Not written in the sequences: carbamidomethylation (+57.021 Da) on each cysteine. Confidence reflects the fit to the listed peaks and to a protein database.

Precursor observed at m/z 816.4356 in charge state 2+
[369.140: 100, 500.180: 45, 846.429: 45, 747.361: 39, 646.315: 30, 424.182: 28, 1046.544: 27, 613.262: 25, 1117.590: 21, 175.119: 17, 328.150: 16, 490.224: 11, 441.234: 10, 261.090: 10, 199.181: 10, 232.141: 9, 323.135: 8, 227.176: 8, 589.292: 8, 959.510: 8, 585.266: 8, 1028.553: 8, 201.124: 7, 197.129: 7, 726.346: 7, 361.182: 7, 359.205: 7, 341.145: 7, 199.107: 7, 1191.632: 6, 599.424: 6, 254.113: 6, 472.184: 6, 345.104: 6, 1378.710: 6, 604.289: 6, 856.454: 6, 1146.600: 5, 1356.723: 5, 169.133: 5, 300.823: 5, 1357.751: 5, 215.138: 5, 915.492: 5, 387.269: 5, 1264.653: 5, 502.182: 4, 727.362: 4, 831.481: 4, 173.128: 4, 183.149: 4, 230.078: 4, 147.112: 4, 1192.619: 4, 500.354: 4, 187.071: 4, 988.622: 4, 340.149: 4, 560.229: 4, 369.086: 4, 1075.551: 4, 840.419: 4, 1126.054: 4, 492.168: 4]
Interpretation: [+27.9949]-GLELYLDLLSQPSR (35%)
Measured neutral mass: 1630.857 Da
Explained peaks: 175.119 (y1); 359.205 (y3); 915.492 (y8); 1191.632 (y10); 199.107 (b2); 328.150 (b3); 441.234 (b4); 604.289 (b5)

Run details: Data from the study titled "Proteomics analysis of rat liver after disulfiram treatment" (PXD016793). Material from Rattus norvegicus was analysed. Sample details: strain: Sprague-Dawley; material: liver; treatment: disulfiram; dose: 100 mg/kg body weight; medium: standard diet; time: 12 weeks. Proteins were cut into peptides with trypsin. Instrument = Q Exactive; fragmentation = HCD.